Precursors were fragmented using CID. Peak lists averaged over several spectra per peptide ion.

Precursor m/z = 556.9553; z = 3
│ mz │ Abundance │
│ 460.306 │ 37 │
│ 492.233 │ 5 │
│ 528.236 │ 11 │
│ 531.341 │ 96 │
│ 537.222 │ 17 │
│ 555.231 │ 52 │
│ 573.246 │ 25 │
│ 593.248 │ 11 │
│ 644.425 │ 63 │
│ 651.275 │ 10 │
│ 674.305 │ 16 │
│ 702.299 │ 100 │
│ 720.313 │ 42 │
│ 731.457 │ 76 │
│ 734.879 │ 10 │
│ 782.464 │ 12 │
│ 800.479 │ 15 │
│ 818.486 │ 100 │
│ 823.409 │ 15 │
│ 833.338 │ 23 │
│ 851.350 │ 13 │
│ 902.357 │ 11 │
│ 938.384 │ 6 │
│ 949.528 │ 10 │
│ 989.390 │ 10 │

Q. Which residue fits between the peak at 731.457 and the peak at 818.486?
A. Spacing 87.029 -> serine (S), residue mass 87.032.

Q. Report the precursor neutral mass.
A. M = (m/z − 1.00728) × 3 = 1667.844 Da.

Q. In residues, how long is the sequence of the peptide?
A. Length: 15 residues.

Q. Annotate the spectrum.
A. 460.306 -> y_4 | 531.341 -> y_5 | 644.425 -> y_6 | 731.457 -> y_7 | 818.486 -> y_8 | 949.528 -> y_9 | 734.879 -> y_13++ | 573.246 -> b_5 | 720.313 -> b_6 | 851.350 -> b_7 | 938.384 -> b_8 | 800.479 -> y_8-H2O | 555.231 -> b_5-H2O | 702.299 -> b_6-H2O | 833.338 -> b_7-H2O

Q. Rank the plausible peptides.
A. EADKEFMSSLASLLK - 99%

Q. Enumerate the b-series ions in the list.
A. b5, b6, b7 and b8.

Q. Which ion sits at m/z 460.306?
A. m/z 460.306, ion y_4, the last 4 residues (SLLK), charge 1+.

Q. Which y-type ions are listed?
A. y4, y5, y6, y7, y8, y9 and y13.